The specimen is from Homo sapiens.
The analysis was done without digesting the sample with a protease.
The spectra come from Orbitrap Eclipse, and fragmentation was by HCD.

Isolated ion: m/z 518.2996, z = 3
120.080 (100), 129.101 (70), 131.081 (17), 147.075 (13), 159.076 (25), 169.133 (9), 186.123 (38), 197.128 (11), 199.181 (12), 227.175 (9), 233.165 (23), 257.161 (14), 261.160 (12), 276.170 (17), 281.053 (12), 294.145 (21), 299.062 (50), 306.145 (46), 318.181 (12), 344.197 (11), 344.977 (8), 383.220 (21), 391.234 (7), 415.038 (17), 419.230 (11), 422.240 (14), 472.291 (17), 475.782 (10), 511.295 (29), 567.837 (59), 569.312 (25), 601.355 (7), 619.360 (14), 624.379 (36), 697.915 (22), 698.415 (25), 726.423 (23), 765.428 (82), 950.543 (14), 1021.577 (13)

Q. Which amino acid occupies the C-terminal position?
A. That is glutamine (Q).

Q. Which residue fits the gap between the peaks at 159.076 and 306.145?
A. The spacing comes out at 147.069. That corresponds to phenylalanine (F), residue mass 147.068.

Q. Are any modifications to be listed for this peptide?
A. Modifications to report: none.

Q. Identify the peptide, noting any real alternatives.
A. TGFLLAGKPVFKFQ
Confidence: 0.99

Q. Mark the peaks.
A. 147.075 [y1], 294.145 [y2], 422.240 [y3], 569.312 [y4], 765.428 [y6], 383.220 [y6++], 950.543 [y8], 475.782 [y8++], 1021.577 [y9], 511.295 [y9++], 567.837 [y10++], 624.379 [y11++], 697.915 [y12++], 726.423 [y13++], 159.076 [b2], 306.145 [b3], 419.230 [b4], 131.081 [a2], 391.234 [a4], 169.133 [PV-CO internal], 186.123 [GK internal], 197.128 [PV internal], 199.181 [LL-CO internal], 227.175 [LL internal], 233.165 [FL-CO internal], 257.161 [AGK internal], 261.160 [FL internal], 276.170 [FK internal], 318.181 [GFL internal], 344.197 [PVF internal], 472.291 [KPVF internal], 619.360 [PVFKF internal], 120.080 [Imm-F], 698.415 [y12++ M+1]